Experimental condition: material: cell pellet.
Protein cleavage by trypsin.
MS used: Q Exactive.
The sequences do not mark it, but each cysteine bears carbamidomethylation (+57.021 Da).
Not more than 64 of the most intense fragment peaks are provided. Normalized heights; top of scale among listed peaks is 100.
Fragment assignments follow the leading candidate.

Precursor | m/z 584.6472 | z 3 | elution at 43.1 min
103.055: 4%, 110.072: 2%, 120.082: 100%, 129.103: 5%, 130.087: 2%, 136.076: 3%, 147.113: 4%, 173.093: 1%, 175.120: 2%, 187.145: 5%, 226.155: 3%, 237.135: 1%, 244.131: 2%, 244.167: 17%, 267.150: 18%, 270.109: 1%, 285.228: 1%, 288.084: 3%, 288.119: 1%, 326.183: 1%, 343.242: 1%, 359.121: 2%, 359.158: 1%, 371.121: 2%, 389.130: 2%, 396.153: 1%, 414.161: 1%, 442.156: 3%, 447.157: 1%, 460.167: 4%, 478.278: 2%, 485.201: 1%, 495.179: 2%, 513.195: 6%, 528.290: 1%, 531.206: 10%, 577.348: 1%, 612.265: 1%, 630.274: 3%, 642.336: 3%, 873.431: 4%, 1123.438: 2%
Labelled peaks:
175.120 y(1)
528.290 y(5)
642.336 y(6)
237.135 b(2)
478.278 b(5)
577.348 b(6)
326.183 y(3)-NH3
270.109 internal ADT-H2O
288.119 internal ADT
110.072 imm. H
120.082 imm. F
Top hit: VHGIAVFADTVNGQPAR
ID confidence: 90%
Error: +4.7 ppm | Share of listed intensity explained: 50% | Bond coverage: 6 of 16 | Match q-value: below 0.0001 | Protein match: Uncharacterized protein (HMPREF9195_00560, A0AA87NNN3) | Residues: 43-59 | Precursor neutral mass: 1750.920 Da | Order not fixed by the main ion series: V1-H2, G3-A5, F7-V11, G13-A16